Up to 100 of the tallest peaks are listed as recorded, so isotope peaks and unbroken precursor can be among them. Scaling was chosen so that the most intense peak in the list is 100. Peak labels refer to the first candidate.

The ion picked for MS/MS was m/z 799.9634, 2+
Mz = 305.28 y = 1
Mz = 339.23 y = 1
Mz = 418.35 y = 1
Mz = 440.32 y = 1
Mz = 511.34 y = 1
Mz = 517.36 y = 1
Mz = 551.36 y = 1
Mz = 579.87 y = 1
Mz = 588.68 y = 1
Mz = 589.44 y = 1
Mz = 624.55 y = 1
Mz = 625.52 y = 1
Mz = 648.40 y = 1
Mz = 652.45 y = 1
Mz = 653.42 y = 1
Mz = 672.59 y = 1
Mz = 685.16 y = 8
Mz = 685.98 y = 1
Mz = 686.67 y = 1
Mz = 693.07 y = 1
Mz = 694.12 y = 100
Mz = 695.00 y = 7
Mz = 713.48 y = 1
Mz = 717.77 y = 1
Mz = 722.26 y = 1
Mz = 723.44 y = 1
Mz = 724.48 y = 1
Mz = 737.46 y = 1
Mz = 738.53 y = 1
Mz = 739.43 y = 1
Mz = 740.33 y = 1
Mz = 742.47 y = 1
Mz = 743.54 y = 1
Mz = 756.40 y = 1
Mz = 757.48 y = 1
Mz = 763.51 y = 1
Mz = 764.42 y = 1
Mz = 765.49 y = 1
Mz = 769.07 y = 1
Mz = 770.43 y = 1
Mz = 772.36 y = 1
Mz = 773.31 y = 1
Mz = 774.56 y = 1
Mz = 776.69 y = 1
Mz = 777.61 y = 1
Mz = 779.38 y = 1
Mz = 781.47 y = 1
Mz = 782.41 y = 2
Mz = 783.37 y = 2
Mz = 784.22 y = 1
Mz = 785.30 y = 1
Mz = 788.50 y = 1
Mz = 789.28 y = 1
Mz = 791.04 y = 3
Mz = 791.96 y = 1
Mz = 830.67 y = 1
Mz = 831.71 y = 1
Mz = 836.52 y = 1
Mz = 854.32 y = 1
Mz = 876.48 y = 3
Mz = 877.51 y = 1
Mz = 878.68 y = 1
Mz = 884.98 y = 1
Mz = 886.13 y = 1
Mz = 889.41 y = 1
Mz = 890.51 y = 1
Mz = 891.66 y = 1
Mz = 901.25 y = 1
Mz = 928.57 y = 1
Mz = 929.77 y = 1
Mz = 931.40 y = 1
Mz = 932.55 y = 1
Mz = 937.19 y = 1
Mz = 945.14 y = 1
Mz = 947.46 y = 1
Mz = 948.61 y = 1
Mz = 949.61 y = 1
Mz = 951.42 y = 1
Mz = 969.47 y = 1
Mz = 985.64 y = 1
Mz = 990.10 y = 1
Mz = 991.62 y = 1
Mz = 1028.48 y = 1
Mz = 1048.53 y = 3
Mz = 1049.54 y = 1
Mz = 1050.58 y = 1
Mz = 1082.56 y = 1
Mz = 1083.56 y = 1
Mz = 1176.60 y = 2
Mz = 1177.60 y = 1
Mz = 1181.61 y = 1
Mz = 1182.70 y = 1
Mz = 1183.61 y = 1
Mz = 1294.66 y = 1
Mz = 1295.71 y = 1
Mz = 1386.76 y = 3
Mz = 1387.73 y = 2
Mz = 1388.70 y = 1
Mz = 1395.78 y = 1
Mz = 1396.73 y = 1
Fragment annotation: 876.48 y8, 1048.53 y10 +TA, 1386.76 y13 +PLQ, 694.12 y13++, 685.16 y13-H2O++, 791.04 parent-H2O++, 877.51 y8 iso1, 1049.54 y10 iso1, 1387.73 y13 iso1
Candidate peptides:
1. LVPLQTALDMVLTGK: 99%
Formula: C72H127N17O21S | Precursor neutral mass: 1597.912 Da | Order taken from the database: L1-V2, P3-Q5, T6-A7, L8-K15

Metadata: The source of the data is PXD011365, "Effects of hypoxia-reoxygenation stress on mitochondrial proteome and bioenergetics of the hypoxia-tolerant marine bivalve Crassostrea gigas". organism=Magallana gigas. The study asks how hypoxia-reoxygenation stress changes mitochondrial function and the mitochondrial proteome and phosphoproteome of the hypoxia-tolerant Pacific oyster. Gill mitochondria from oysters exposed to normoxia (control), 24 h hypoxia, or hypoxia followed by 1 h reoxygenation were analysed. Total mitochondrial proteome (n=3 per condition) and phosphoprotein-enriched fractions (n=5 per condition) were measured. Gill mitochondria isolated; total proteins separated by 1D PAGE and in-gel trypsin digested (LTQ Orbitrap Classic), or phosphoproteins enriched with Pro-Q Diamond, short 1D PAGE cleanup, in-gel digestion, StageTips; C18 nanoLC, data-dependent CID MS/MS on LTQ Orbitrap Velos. Conditions of this sample: material: gill mitochondria; extract: phosphoprotein-enriched mitochondrial proteins. Digestion enzyme: trypsin. Fragment m/z values are accurate only to about 0.5.